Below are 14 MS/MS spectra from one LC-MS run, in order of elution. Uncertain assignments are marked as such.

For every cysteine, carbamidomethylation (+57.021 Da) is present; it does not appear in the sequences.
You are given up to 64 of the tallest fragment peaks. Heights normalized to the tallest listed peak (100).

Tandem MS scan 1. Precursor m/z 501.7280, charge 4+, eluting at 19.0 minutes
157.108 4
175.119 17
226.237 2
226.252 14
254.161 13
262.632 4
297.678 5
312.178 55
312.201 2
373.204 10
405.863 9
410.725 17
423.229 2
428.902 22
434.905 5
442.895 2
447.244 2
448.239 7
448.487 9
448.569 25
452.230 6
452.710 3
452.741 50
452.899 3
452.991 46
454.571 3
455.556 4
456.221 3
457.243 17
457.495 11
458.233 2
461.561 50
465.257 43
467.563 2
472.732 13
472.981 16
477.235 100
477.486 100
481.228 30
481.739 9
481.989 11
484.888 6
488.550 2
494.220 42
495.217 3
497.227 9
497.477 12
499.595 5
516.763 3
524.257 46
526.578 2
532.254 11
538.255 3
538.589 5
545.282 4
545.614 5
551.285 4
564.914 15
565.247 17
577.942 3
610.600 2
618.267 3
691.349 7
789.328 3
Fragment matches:
| m/z | ion |
|---|---|
| 175.12 | y1 +R |
| 312.18 | y2 +H |
| 524.26 | y4 +PD |
| 262.63 | y4²⁺ |
| 405.86 | y9³⁺ |
| 481.23 | y11³⁺ +PE |
| 254.16 | b2 +RP |
| 789.33 | b6 |
| 494.22 | b11³⁺ |
| 564.91 | b13³⁺ +PD |
| 610.60 | b14³⁺ +H |
| 157.11 | y1-H2O |
| 465.26 | b4-H3PO4 |
| 691.35 | b6-H3PO4 |
| 477.24 | parent-H3PO4⁴⁺ |
| 497.23 | parent-H2O⁴⁺ |
| 497.48 | parent-NH3⁴⁺ |
| 477.49 | parent-H3PO4⁴⁺+i |
| 565.25 | b13³⁺+i |
Hits:
  RPQT[Phospho]PETRPRT[Phospho]PDHR: strong, 90%
  RPQT[Phospho]PET[Phospho]RPRTPDHR: very weak, 5%
The fragments leave the site open.

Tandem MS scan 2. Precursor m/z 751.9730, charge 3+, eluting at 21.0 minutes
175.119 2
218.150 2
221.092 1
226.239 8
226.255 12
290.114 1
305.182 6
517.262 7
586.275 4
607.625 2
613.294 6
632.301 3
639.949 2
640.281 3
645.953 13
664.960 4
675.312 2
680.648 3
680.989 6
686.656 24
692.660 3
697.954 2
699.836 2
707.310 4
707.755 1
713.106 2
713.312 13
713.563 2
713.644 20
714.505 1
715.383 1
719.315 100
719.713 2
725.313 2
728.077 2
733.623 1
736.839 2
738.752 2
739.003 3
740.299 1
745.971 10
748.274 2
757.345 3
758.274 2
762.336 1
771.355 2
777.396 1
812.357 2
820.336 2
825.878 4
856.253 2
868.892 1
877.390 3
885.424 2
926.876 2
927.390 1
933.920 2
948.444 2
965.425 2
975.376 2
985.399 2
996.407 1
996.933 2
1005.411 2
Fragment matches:
| m/z | ion |
|---|---|
| 218.15 | y2 +AK |
| 305.18 | y3 +S |
| 517.26 | y5 +PD |
| 812.36 | y7 +KS[Phospho] |
| 586.28 | y11²⁺ |
| 699.84 | y13²⁺ +NL |
| 757.35 | y14²⁺ +D |
| 825.88 | y15²⁺ +H |
| 933.92 | y17²⁺ +TD |
| 221.09 | b2 +YG |
| 856.25 | b7 |
| 975.38 | b17²⁺ |
| 996.93 | y19-H3PO4²⁺ |
| 290.11 | b3-H3PO4 |
| 758.27 | b7-H3PO4 |
| 985.40 | b9-H3PO4 |
| 736.84 | b14-H3PO4²⁺ |
| 820.34 | b15-H3PO4²⁺ |
| 1005.41 | b19-H3PO4²⁺ |
| 719.32 | parent-H3PO4³⁺ |
| 745.97 | parent-H2O³⁺ |
Hits:
  YGS[Phospho]TDHDNLSSGKKS[Phospho]PDSAK: strong, 90%
  YGST[Phospho]DHDNLSSGKKS[Phospho]PDSAK: very weak, 5%
The fragments leave the site open.
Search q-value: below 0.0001

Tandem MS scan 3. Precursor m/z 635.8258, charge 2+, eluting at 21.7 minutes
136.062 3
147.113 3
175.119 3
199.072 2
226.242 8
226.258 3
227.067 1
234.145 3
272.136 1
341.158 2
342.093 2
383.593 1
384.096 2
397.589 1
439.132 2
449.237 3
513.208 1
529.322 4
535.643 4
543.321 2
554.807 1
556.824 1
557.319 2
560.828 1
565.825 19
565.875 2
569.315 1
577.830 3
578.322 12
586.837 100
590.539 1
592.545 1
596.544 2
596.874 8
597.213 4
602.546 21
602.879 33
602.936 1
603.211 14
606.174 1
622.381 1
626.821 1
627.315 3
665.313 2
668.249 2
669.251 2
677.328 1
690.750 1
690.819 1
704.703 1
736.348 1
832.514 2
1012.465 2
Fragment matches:
| m/z | ion |
|---|---|
| 175.12 | y1 +R |
| 622.38 | y5 |
| 832.51 | y7 +PL |
| 578.32 | y9²⁺ +RS[Phospho] |
| 272.14 | b2 +DR |
| 439.13 | b3 +S[Phospho] |
| 529.32 | y9-H3PO4²⁺ |
| 569.32 | y9-H2O²⁺ |
| 341.16 | b3-H3PO4 |
| 586.84 | parent-H3PO4²⁺ |
| 626.82 | parent-H2O²⁺ |
| 627.32 | parent-NH3²⁺ |
Hits:
  DRS[Phospho]PLPPPRR: strong, 95%
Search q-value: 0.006

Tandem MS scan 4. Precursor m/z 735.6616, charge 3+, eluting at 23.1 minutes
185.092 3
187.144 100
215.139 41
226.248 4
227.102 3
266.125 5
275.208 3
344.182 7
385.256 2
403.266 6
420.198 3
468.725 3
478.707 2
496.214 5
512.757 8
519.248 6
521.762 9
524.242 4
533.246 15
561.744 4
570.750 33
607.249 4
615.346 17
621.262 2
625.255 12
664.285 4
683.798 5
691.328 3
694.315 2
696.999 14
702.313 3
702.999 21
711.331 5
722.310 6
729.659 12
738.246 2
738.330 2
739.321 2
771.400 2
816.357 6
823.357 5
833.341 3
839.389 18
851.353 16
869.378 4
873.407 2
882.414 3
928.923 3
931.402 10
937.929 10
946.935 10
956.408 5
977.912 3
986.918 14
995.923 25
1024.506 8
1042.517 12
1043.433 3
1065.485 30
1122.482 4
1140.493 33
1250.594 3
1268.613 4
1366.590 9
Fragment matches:
| m/z | ion |
|---|---|
| 275.21 | y2 +KK |
| 403.27 | y3 +Q |
| 615.35 | y5 +PD |
| 869.38 | y7 +SS[Phospho] |
| 956.41 | y8 +S |
| 478.71 | y8²⁺ |
| 1043.43 | y9 +S |
| 1140.49 | y10 +P |
| 570.75 | y10²⁺ |
| 1366.59 | y12 +PE |
| 683.80 | y12²⁺ |
| 816.36 | y14²⁺ +HQ |
| 931.40 | y16²⁺ +TE |
| 995.92 | y17²⁺ +E |
| 664.29 | y17³⁺ |
| 215.14 | b2 +TL |
| 344.18 | b3 +E |
| 711.33 | b6 +TEH |
| 839.39 | b7 +Q |
| 420.20 | b7²⁺ |
| 468.73 | b8²⁺ +P |
| 1065.49 | b9 +E |
| 533.25 | b9²⁺ |
| 385.26 | y3-H2O |
| 771.40 | y7-H3PO4 |
| 1042.52 | y10-H3PO4 |
| 1122.48 | y10-H2O |
| 521.76 | y10-H3PO4²⁺ |
| 561.74 | y10-H2O²⁺ |
| 1268.61 | y12-H3PO4 |
| 739.32 | y13-NH3²⁺ |
| 882.41 | y16-H3PO4²⁺ |
| 946.94 | y17-H3PO4²⁺ |
| 986.92 | y17-H2O²⁺ |
| 524.24 | b9-H2O²⁺ |
| 187.14 | a2 |
| 703.00 | parent-H3PO4³⁺ |
| 729.66 | parent-H2O³⁺ |
| 185.09 | internal PS |
| 227.10 | internal PE |
| 266.13 | internal HQ |
| 496.21 | internal TEHQ |
Hits:
  TLETEHQPEPSSSS[Phospho]PDQKK: strong, 85%
  TLETEHQPEPSSS[Phospho]SPDQKK: very weak, 10%
The fragments leave the site open.
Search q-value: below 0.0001

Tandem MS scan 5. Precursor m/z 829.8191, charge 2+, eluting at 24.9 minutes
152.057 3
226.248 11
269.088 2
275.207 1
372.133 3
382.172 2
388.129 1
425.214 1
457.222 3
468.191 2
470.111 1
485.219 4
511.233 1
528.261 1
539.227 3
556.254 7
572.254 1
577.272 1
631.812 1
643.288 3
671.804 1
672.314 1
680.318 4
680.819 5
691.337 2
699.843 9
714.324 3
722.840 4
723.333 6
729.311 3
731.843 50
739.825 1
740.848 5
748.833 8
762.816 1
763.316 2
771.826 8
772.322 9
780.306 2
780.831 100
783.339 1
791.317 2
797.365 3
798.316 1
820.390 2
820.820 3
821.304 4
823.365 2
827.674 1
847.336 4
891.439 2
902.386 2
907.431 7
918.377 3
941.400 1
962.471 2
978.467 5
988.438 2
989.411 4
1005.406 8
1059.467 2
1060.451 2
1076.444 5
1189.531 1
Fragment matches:
| m/z | ion |
|---|---|
| 275.21 | y2 +KK |
| 847.34 | y7 |
| 918.38 | y8 +A |
| 1005.41 | y9 +S |
| 1076.44 | y10 +A |
| 1189.53 | y11 +L |
| 470.11 | b4 |
| 783.34 | y7-CH4SO |
| 820.39 | y8-H3PO4 |
| 907.43 | y9-H3PO4 |
| 978.47 | y10-H3PO4 |
| 631.81 | y13-H3PO4²⁺ |
| 372.13 | b4-H3PO4 |
| 485.22 | b5-H3PO4 |
| 556.25 | b6-H3PO4 |
| 643.29 | b7-H3PO4 |
| 714.32 | b8-H3PO4 |
| 780.83 | parent-H3PO4²⁺ |
| 820.82 | parent-H2O²⁺ |
| 821.30 | parent-NH3²⁺ |
Hits:
  MS[Phospho]GNLASAGSNS[Phospho]M[Oxidation]KK: weak, 55%
  MS[Phospho]GNLASAGS[Phospho]NSM[Oxidation]KK: weak, 45%
The fragments leave the site open.

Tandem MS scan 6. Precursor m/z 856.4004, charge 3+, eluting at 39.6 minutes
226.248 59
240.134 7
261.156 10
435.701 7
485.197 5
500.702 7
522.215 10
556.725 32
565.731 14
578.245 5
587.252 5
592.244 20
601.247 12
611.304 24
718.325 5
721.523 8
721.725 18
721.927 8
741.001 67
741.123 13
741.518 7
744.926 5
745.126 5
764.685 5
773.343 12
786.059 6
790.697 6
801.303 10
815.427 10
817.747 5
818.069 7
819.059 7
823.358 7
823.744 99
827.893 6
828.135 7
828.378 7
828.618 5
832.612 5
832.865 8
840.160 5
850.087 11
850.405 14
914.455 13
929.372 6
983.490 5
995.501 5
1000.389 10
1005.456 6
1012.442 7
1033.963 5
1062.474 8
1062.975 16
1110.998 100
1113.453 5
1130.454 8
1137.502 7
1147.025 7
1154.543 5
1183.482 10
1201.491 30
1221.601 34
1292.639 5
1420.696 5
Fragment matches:
| m/z | ion |
|---|---|
| 261.16 | y2 +NK |
| 1012.44 | y8 |
| 773.34 | b7 |
| 435.70 | b8²⁺ +P |
| 983.49 | b9 +L |
| 914.46 | y8-H3PO4 |
| 823.74 | parent-H3PO4³⁺ |
| 850.41 | parent-H2O³⁺ |
Hits:
  [Acetyl]-ASNSEKNPLLSDEKPKS[Phospho]TEENK: weak, 40%
  [Acetyl]-ASNSEKNPLLSDEKPKST[Phospho]EENK: very weak, 15%
  something unlisted: weak, 45%
The fragments leave the site open.
Probably co-isolated: IGEHM[Oxidation]SGGSGGGSAPGGGSEGGSDQAPEAEYEEVKK (4+), giving y8 995.50, b13 1130.45, b14 1201.49, y10 1221.60, y11 1292.64, y12 1420.70

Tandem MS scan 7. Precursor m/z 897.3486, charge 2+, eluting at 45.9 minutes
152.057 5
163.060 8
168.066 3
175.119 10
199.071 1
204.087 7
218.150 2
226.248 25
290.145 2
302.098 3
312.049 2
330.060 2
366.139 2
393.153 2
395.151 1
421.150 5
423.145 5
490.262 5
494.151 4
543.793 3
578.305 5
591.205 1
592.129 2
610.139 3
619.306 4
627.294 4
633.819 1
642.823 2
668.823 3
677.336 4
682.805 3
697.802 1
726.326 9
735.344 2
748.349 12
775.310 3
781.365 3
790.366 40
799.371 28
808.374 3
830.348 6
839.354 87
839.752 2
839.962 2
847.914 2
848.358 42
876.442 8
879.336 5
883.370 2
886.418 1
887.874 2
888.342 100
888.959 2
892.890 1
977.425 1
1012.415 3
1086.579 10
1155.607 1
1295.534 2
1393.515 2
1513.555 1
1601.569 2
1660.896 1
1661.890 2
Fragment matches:
| m/z | ion |
|---|---|
| 175.12 | y1 +R |
| 290.15 | y2 +D |
| 490.26 | y4 +SL |
| 619.31 | y5 +E |
| 748.35 | y6 +E |
| 876.44 | y7 +K |
| 1086.58 | y9 +PI |
| 543.79 | y9²⁺ |
| 627.29 | y10²⁺ +S[Phospho] |
| 775.31 | y12²⁺ +S[Phospho]E |
| 1155.61 | y10-H3PO4 |
| 578.31 | y10-H3PO4²⁺ |
| 642.82 | y11-H3PO4²⁺ |
| 682.81 | y11-H2O²⁺ |
| 726.33 | y12-H3PO4²⁺ |
| 610.14 | b5-H3PO4 |
| 1601.57 | b13-H2O |
| 848.36 | parent-H3PO4²⁺ |
| 888.34 | parent-H2O²⁺ |
Hits:
  EDS[Phospho]ES[Phospho]PIKEESLDR: very strong, 99%
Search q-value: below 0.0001

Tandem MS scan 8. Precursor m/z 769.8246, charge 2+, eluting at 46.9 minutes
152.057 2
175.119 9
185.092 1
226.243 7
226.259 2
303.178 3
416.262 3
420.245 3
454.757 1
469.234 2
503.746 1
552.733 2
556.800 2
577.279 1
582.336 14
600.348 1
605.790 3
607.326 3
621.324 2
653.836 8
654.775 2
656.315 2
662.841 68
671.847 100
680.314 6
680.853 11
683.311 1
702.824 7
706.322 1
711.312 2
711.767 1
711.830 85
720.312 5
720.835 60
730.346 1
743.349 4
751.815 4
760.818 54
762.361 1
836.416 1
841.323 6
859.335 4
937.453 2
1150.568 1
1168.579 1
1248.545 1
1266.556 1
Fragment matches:
| m/z | ion |
|---|---|
| 175.12 | y1 +R |
| 303.18 | y2 +Q |
| 416.26 | y3 +L |
| 680.31 | y5 +PS[Phospho] |
| 836.42 | y6 +R |
| 937.45 | y7 +T |
| 469.23 | y7²⁺ |
| 552.73 | y8²⁺ +S[Phospho] |
| 654.78 | y10²⁺ +GF |
| 859.34 | b7 |
| 582.34 | y5-H3PO4 |
| 420.25 | y7-H3PO4²⁺ |
| 503.75 | y8-H3PO4²⁺ |
| 577.28 | y9-H3PO4²⁺ |
| 605.79 | y10-H3PO4²⁺ |
| 656.32 | y11-H3PO4²⁺ |
| 841.32 | b7-H2O |
| 1266.56 | b11-H3PO4 |
| 720.84 | parent-H3PO4²⁺ |
| 760.82 | parent-H2O²⁺ |
Hits:
  ETGFS[Phospho]TRPS[Phospho]LQR: very strong, 99%

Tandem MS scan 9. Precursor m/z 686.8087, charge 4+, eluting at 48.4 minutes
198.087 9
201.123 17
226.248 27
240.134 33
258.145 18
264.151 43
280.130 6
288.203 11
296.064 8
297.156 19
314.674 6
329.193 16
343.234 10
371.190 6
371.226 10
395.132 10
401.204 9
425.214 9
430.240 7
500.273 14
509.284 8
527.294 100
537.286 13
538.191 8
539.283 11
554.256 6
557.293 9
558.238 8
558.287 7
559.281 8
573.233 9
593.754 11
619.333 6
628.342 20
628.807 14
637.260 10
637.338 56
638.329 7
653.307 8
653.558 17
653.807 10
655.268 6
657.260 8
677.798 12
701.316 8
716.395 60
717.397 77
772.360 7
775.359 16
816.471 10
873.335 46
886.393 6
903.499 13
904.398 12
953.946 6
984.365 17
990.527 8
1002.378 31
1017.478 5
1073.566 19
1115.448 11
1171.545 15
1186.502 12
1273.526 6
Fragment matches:
| m/z | ion |
|---|---|
| 329.19 | y3 +PGR |
| 430.24 | y4 +T |
| 527.29 | y5 +P |
| 264.15 | y5²⁺ |
| 628.34 | y6 +T |
| 314.67 | y6²⁺ |
| 953.95 | y18²⁺ |
| 296.06 | b2 +S[Phospho]Q |
| 395.13 | b3 +V |
| 509.28 | y5-H2O |
| 198.09 | b2-H3PO4 |
| 297.16 | b3-H3PO4 |
| 425.21 | b4-H3PO4 |
| 554.26 | b5-H3PO4 |
| 401.20 | internal TTPT |
Hits:
  S[Phospho]QVQESVSNDTM[Oxidation]VKPDSSTTPTPGR: strong, 90%
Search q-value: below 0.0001

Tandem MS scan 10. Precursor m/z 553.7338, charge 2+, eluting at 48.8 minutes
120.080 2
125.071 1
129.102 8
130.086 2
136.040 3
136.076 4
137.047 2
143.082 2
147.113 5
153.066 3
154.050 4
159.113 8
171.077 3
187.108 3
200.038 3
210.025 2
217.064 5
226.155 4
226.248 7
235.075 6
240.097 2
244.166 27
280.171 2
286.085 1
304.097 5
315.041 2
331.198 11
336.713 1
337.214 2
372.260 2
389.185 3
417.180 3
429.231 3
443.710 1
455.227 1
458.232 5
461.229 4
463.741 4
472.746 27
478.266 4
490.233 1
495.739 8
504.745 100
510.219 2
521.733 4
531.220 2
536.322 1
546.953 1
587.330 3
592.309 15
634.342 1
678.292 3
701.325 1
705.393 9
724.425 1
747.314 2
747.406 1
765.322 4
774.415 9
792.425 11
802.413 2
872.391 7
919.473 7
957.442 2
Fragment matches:
| m/z | ion |
|---|---|
| 147.11 | y1 +K |
| 244.17 | y2 +P |
| 331.20 | y3 +S |
| 478.27 | y4 +F |
| 592.31 | y5 +N |
| 705.39 | y6 +I |
| 872.39 | y7 +S[Phospho] |
| 510.22 | y8²⁺ +M[Oxidation] |
| 235.08 | b2 +SM[Oxidation] |
| 129.10 | y1-H2O |
| 130.09 | y1-NH3 |
| 226.16 | y2-H2O |
| 774.42 | y7-H3PO4 |
| 461.23 | y8-H3PO4²⁺ |
| 171.08 | b2-CH4SO |
| 217.06 | b2-H2O |
| 304.10 | b3-H3PO4 |
| 417.18 | b4-H3PO4 |
| 531.22 | b5-H3PO4 |
| 678.29 | b6-H3PO4 |
| 765.32 | b7-H3PO4 |
| 504.75 | parent-H3PO4²⁺ |
| 521.73 | parent-CH4SO²⁺ |
| 315.04 | internal M[Oxidation]S[Phospho] |
| 120.08 | immonium F |
Hits:
  SM[Oxidation]S[Phospho]INFSPK: strong, 95%
  S[Phospho]M[Oxidation]SINFSPK: very weak, 5%
The fragments leave the site open.
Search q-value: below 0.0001

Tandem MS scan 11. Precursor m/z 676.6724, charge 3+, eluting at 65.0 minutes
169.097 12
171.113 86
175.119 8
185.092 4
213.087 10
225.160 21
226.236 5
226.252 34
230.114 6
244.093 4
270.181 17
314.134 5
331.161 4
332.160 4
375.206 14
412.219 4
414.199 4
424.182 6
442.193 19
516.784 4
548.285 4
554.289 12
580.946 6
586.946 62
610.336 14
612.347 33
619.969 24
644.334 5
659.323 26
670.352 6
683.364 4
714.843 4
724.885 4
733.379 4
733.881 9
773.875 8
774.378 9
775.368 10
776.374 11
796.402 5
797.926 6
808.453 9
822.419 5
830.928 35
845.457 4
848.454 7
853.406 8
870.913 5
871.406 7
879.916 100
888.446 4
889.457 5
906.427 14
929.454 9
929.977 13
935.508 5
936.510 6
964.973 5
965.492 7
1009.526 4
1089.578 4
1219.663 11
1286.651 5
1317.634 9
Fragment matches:
| m/z | ion |
|---|---|
| 375.21 | y3 +PMK |
| 906.43 | y7 |
| 1317.63 | y11 |
| 659.32 | y11²⁺ |
| 773.88 | y13²⁺ +TQ |
| 879.92 | y15²⁺ +PD |
| 586.95 | y15³⁺ |
| 929.45 | y16²⁺ +V |
| 619.97 | y16³⁺ |
| 964.97 | y17²⁺ +A |
| 171.11 | b2 +VA |
| 270.18 | b3 +V |
| 808.45 | y7-H3PO4 |
| 1009.53 | y9-H3PO4 |
| 1219.66 | y11-H3PO4 |
| 610.34 | y11-H3PO4²⁺ |
| 714.84 | y12-NH3²⁺ |
| 724.89 | y13-H3PO4²⁺ |
| 830.93 | y15-H3PO4²⁺ |
| 870.91 | y15-H2O²⁺ |
| 871.41 | y15-NH3²⁺ |
| 185.09 | internal PD-CO |
| 213.09 | internal PD |
| 230.11 | internal TQ |
| 314.13 | internal PDT |
| 412.22 | internal PLSN |
| 442.19 | internal PDTQ |
| 774.38 | y13²⁺+i |
Hits:
  VAVPDTQPLSNPPRT[Phospho]PMK: strong, 90%
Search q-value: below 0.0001

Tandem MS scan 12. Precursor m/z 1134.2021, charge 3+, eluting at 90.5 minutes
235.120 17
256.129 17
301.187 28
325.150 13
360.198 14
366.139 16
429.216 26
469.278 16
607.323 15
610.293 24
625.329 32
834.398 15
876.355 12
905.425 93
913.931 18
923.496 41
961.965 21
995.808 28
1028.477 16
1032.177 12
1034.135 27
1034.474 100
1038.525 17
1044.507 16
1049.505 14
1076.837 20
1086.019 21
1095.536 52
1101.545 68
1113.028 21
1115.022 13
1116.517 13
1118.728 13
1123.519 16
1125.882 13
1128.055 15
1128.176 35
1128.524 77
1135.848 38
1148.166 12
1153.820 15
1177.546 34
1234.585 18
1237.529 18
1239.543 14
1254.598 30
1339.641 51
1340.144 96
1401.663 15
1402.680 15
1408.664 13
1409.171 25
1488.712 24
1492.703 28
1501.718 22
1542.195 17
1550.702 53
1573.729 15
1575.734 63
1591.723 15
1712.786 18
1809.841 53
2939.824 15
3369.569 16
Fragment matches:
| m/z | ion |
|---|---|
| 360.20 | y3 +GQR |
| 610.29 | y5 +SY |
| 923.50 | y8 +SLL |
| 1038.53 | y9 +D |
| 1254.60 | y11 +SE |
| 1401.66 | y12 +F |
| 1575.73 | y14 +SS |
| 1712.79 | y15 +H |
| 1809.84 | y16 +P |
| 905.43 | y16²⁺ |
| 961.97 | y17²⁺ +L |
| 1113.03 | y21²⁺ |
| 1177.55 | y22²⁺ +E |
| 1339.64 | y25²⁺ +PNI |
| 1550.70 | y29²⁺ |
| 1034.14 | y29³⁺ |
| 1076.84 | y30³⁺ +K |
| 301.19 | b3 +TAK |
| 469.28 | b5 +PA |
| 1591.72 | b16 |
| 1239.54 | b24²⁺ |
| 1501.72 | y29-H3PO4²⁺ |
| 1542.20 | y29-NH3²⁺ |
| 625.33 | b7-H3PO4 |
| 1573.73 | b16-H2O |
| 1101.55 | parent-H3PO4³⁺ |
| 1128.52 | parent-NH3³⁺ |
| 235.12 | internal PH |
| 256.13 | internal PAS |
| 1340.14 | y25²⁺+i |
Hits:
  TAKPASS[Phospho]PNIEAGSSLPHSSFSEDSLLSYGQR: moderate, 75%
  TAKPAS[Phospho]SPNIEAGSSLPHSSFSEDSLLSYGQR: very weak, 20%
The fragments leave the site open.

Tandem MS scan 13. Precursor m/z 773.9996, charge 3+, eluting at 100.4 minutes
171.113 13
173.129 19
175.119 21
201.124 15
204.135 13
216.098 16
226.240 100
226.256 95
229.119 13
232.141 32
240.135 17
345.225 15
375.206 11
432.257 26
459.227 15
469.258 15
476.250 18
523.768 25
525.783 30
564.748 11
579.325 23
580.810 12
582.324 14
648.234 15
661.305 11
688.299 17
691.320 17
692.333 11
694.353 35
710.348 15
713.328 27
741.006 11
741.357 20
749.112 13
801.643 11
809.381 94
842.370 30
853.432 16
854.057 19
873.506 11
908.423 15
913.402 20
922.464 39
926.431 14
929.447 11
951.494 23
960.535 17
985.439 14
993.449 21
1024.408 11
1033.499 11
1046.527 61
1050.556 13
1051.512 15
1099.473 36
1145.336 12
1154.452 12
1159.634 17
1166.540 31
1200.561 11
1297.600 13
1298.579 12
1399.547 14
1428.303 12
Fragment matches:
| m/z | ion |
|---|---|
| 175.12 | y1 +R |
| 232.14 | y2 +G |
| 345.23 | y3 +I |
| 432.26 | y4 +S |
| 579.33 | y5 +F |
| 694.35 | y6 +D |
| 809.38 | y7 +D |
| 922.46 | y8 +L |
| 1051.51 | y9 +E |
| 1166.54 | y10 +D |
| 713.33 | y12²⁺ +QM |
| 1154.45 | b11 |
| 1033.50 | y9-H2O |
| 240.14 | b3-H2O |
| 710.35 | b8-H3PO4 |
Hits:
  ASVNS[Phospho]PTASQMDELDDFSIGR: weak, 45%
  ASVNSPTAS[Phospho]QMDELDDFSIGR: very weak, 25%
  ASVNSPT[Phospho]ASQMDELDDFSIGR: very weak, 20%
  AS[Phospho]VNSPTASQMDELDDFSIGR: very weak, 5%
The fragments leave the site open.

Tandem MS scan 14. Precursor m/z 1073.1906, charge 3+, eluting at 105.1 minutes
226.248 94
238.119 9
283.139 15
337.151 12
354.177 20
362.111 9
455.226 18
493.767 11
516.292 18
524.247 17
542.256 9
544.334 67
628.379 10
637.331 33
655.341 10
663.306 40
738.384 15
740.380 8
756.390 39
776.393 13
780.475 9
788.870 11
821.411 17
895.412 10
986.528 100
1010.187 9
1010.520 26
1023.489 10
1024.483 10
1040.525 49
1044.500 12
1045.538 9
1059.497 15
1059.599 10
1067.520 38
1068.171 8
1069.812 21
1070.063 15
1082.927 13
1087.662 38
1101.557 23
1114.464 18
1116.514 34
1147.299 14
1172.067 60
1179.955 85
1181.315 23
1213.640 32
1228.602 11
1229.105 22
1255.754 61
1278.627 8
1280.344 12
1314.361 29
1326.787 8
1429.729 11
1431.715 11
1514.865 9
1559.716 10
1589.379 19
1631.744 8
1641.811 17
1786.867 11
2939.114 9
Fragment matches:
| m/z | ion |
|---|---|
| 663.31 | y7 |
| 776.39 | y8 +L |
| 986.53 | y10 +PL |
| 493.77 | y10²⁺ |
| 1101.56 | y11 +D |
| 1429.73 | y15 |
| 1641.81 | y17 +PD |
| 821.41 | y17²⁺ |
| 788.87 | b13²⁺ |
| 1023.49 | b18²⁺ |
| 1116.51 | b20²⁺ +AD |
| 1040.53 | parent-H3PO4³⁺ |
Hits:
  VCS[Phospho]LEFRPHLLGSPDSGLADPLLGASGSER: weak, 50%
  VCSLEFRPHLLGS[Phospho]PDSGLADPLLGASGSER: very weak, 35%
The fragments leave the site open.

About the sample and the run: Biological source: Arabidopsis thaliana. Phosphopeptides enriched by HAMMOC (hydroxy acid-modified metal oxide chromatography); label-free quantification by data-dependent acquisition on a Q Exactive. Sample conditions: strain: Col-0; genotype: wild type; material: shoot; treatment: abscisic acid (ABA); dose: 50 µM; time: 90 min; extract: phosphopeptide enrichment (HAMMOC). Enzymatic digestion was performed using trypsin. Tandem mass spectra were obtained on Q Exactive by means of HCD fragmentation.